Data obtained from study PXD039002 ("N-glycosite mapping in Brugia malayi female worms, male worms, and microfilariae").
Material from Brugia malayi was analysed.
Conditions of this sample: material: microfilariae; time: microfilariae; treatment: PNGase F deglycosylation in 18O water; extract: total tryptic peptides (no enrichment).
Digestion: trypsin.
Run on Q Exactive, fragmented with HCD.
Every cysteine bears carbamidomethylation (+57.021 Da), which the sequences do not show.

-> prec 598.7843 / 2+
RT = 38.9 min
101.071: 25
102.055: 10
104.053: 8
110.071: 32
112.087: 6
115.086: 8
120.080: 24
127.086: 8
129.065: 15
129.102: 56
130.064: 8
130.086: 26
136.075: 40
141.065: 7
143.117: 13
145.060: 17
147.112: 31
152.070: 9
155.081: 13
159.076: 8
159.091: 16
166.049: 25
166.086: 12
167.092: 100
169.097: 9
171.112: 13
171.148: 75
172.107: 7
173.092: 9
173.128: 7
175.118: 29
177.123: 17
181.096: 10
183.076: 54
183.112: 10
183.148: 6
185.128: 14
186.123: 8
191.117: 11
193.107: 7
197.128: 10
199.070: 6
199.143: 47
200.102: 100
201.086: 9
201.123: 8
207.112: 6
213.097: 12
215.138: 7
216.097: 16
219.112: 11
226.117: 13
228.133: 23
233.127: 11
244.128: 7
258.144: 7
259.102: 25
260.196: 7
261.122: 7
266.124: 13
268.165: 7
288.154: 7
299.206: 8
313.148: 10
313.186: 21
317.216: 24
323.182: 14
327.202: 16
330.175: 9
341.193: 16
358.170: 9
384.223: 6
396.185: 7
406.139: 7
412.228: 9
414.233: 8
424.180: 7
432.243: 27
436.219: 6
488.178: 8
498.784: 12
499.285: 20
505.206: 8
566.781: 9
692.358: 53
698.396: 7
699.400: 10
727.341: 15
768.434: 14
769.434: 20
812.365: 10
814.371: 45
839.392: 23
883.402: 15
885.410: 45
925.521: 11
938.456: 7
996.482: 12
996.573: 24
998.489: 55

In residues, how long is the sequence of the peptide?
11 amino acid residues.

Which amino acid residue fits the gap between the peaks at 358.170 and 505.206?
Between the peaks lies a gap of 147.036, matching methionine (M) with oxidation, for which the residue mass is 147.035.

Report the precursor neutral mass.
It is 1195.554 Da, since (m/z − 1.00728) × 2 gives that value.

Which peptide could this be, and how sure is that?
SGNVM[Oxidation]PYDGLK [firm, 99%]

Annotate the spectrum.
y1 (147.112); y2 (260.196); y3 (317.216); y4 (432.243); y6 (692.358); y7 (839.392); y8 (938.456); b2 (145.060); b3 (259.102); b4 (358.170); b5 (505.206); y1-H2O (129.102); y1-NH3 (130.086); y3-H2O (299.206); y4-H2O (414.233); b5-NH3 (488.178); a4 (330.175); prec-CH4SO²⁺ (566.781); imm M (104.053); imm Y (136.075)

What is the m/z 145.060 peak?
The peak at m/z 145.060 belongs to b2, i.e. the first 2 residues (SG), charge 1+.

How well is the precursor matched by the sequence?
Referenced to the computed m/z of 598.7844, the error is -0.2 ppm.